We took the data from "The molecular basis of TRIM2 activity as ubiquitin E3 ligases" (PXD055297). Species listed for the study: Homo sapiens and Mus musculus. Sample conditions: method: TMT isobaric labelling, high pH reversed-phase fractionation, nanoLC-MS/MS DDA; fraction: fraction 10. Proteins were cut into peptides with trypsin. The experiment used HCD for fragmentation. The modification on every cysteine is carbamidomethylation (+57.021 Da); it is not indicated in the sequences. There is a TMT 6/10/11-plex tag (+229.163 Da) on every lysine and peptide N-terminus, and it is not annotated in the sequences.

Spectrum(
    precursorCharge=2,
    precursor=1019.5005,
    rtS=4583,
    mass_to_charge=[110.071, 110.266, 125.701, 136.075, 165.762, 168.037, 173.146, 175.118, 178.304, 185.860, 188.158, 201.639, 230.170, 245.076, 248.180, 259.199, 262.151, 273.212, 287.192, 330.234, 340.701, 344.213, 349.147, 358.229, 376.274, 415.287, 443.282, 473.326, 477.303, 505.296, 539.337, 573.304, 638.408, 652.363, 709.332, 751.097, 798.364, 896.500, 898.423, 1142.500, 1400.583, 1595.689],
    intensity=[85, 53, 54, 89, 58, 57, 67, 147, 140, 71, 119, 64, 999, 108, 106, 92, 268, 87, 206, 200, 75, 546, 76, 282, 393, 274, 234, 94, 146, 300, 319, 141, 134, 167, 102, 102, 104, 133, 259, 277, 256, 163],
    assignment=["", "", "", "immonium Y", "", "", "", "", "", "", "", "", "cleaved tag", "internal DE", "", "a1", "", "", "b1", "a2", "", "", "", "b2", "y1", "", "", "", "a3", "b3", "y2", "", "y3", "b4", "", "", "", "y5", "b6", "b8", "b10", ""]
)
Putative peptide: GAFFMDEDEEVYK, probability 0.99
Chemical formula: C87[13C]8H138N16[15N]2O29S; Theoretical neutral mass: 2036.9807 Da; Precursor mass error: +2.8 ppm; Matched intensity: 57%; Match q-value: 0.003; Precursor neutral mass: 2036.986 Da